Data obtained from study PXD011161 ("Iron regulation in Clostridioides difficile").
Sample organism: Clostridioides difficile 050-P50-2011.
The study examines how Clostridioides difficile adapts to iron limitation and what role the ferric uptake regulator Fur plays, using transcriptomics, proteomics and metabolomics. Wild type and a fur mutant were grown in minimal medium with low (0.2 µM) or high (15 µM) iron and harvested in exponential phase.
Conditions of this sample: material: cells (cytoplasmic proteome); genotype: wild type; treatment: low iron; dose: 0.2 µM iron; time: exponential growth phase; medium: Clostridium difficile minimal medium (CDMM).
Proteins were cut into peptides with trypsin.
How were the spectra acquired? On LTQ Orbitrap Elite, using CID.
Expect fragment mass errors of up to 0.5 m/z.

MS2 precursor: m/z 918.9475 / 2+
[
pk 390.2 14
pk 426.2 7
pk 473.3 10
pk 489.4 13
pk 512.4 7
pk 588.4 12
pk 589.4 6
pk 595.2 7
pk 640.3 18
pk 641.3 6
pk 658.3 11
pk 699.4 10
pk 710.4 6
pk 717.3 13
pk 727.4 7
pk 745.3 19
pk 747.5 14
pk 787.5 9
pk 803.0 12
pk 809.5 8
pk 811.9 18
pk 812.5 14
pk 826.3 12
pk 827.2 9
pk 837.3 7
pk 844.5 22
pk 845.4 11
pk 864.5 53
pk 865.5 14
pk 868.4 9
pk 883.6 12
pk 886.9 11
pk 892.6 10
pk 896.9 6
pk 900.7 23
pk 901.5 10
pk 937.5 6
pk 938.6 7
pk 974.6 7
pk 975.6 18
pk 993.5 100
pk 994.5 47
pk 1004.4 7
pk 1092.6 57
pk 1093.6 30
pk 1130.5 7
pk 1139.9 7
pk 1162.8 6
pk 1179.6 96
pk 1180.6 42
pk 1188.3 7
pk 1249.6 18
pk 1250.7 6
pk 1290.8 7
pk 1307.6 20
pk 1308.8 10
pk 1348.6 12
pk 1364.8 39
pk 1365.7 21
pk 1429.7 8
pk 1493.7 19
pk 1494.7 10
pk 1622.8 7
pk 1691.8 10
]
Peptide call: TLEEGQSVEFEVVDGAK
ID confidence: very strong
PTMs: none
Calculated mass: 1835.8789 Da
Precursor error: +0.8 ppm
Bonds covered: 12 of 16
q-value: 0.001
Neutral mass: 1835.880 Da
Fragment annotation:
* 390.2 = y4
* 473.3 = b4
* 489.4 = y5
* 512.4 = b5-H2O
* 588.4 = y6
* 589.4 = y6 isotope
* 640.3 = b6-H2O
* 658.3 = b6
* 699.4 = y7-H2O
* 717.3 = y7 or a7
* 727.4 = b7-H2O
* 745.3 = b7
* 747.5 = y14^2
* 803.0 = y15-H2O^2
* 811.9 = y15^2
* 844.5 = b8
* 845.4 = b8 isotope
* 864.5 = y8
* 865.5 = y8 isotope
* 868.4 = y16^2
* 975.6 = y9-H2O
* 993.5 = y9
* 994.5 = y9 isotope
* 1092.6 = y10
* 1093.6 = y10 isotope
* 1179.6 = y11
* 1180.6 = y11 isotope
* 1249.6 = b11
* 1250.7 = b11 isotope
* 1290.8 = y12-NH3
* 1307.6 = y12
* 1308.8 = y12 isotope
* 1348.6 = b12
* 1364.8 = y13
* 1365.7 = y13 isotope
* 1429.7 = b13-H2O
* 1493.7 = y14
* 1494.7 = y14 isotope
* 1622.8 = y15